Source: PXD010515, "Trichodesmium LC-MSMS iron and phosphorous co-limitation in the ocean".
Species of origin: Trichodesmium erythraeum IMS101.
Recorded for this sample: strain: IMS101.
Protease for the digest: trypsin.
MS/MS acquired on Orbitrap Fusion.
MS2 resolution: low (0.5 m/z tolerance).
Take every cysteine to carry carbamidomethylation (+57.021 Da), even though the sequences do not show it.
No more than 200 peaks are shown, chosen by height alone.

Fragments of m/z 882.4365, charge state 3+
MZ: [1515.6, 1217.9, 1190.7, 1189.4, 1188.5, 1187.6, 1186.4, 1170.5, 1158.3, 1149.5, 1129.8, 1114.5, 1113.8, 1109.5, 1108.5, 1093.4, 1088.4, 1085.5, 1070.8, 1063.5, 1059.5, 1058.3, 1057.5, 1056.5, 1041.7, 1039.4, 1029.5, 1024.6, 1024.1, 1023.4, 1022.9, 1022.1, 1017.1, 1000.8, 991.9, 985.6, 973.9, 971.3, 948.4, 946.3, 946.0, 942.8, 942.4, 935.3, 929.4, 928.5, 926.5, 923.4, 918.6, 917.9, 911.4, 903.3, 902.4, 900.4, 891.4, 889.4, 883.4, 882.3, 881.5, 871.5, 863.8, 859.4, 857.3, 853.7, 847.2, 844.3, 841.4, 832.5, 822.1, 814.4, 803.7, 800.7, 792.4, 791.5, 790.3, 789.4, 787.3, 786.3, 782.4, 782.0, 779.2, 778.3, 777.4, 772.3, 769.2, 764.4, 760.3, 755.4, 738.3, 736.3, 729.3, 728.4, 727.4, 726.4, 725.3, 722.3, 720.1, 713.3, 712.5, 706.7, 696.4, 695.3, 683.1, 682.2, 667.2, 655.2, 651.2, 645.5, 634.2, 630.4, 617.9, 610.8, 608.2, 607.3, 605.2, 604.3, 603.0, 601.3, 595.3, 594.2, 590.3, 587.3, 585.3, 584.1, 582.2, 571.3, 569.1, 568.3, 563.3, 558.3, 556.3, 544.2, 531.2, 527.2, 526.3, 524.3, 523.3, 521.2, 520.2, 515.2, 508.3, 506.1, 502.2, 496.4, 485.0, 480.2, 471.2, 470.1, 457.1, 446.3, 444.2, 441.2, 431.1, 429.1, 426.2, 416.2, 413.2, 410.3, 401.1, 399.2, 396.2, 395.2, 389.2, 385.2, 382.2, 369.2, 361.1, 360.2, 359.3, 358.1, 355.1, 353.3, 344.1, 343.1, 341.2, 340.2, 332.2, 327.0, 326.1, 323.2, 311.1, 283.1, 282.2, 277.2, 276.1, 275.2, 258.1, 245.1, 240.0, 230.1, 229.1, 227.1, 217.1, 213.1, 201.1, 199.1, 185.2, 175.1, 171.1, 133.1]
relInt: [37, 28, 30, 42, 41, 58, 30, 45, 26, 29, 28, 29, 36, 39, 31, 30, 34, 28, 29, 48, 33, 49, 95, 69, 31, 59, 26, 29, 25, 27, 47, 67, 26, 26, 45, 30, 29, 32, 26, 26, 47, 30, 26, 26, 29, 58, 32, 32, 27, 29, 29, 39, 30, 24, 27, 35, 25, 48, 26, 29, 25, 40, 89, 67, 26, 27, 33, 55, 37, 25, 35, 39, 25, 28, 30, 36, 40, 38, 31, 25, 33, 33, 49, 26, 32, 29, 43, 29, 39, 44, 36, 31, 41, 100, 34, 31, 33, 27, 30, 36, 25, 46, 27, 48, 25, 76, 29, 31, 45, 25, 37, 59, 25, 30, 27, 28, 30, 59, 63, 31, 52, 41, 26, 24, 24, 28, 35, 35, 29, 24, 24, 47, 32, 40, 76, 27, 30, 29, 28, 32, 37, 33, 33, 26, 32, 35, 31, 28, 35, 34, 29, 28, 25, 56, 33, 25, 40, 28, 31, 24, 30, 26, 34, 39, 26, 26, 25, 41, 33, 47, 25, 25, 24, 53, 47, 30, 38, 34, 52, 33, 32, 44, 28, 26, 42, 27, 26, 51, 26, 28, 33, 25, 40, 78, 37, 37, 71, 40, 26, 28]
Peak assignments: 175.1 (y1); 413.2 (y3); 526.3 (y4); 655.2 (y5); 726.4 (y6); 857.3 (y7); 928.5 (y8); 1056.5 (y9); 1515.6 (y14); 844.3 (y16++); 1023.4 (y19++); 213.1 (b2); 326.1 (b3); 601.3 (b5); 1029.5 (b9); 859.4 (b16++); 395.2 (y3-H2O); 396.2 (y3-NH3); 911.4 (y8-NH3); 185.2 (a2); 1187.6 (b11 or y10); 727.4 (y6 isotope); 929.4 (y8 isotope)
Top candidate: VLICDPM[Oxidation]LATGGTIMQAMAELTHR, probability 0.98
Modified residues: oxidation on M7; Chemical formula: C111H189N31O35S4; Monoisotopic mass: 2644.2845 Da; Error: +1.2 ppm; Matched intensity: 16%; Organism: Trichodesmium erythraeum; Neutral mass: 2644.288 Da